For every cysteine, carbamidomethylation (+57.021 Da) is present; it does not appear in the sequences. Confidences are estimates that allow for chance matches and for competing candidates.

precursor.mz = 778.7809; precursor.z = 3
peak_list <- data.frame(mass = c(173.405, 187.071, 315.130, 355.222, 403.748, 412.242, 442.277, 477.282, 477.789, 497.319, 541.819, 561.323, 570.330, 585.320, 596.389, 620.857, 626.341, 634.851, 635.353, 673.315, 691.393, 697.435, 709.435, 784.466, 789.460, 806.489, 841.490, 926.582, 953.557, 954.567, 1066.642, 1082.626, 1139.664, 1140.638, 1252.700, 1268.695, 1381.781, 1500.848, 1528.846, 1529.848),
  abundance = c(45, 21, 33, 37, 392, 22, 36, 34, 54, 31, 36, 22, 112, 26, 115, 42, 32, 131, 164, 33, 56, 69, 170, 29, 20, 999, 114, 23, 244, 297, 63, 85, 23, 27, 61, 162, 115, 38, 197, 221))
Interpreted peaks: 442.277 (y4), 709.435 (y7), 355.222 (y7(2+)), 806.489 (y8), 403.748 (y8(2+)), 953.557 (y9), 477.282 (y9(2+)), 1066.642 (y10), 1252.700 (y12), 497.319 (b5), 596.389 (b6), 697.435 (b7), 784.466 (b8), 841.490 (b9), 954.567 (b10), 477.789 (b10(2+)), 1082.626 (b11), 541.819 (b11(2+)), 570.330 (b12(2+)), 1268.695 (b13), 634.851 (b13(2+)), 1381.781 (b14), 691.393 (b14(2+)), 1528.846 (b15), 789.460 (y8-17), 412.242 (b9-18(2+)), 561.323 (b12-18(2+)), 626.341 (b13-17(2+)), 926.582 (a10), 1500.848 (a15), 187.071 (internal GE), 315.130 (internal QGE), 635.353 (b13(2+)+i), 1529.848 (b15+i)
Assignment: RGAVLVTSGLQGELFPPGLPVAR (confident, 99%)
Elemental formula: C106H176N30O29
Monoisotopic mass: 2333.3219 Da
Precursor error: -0.5 ppm
Matched intensity: 96%
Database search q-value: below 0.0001
Neutral mass: 2333.321 Da

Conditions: The sample originates from Ferrimicrobium acidiphilum DSM 19497. The sample: strain: DSM 19497; material: cells. The digest was prepared with trypsin. Recorded with HCD fragmentation (instrument: Orbitrap Fusion).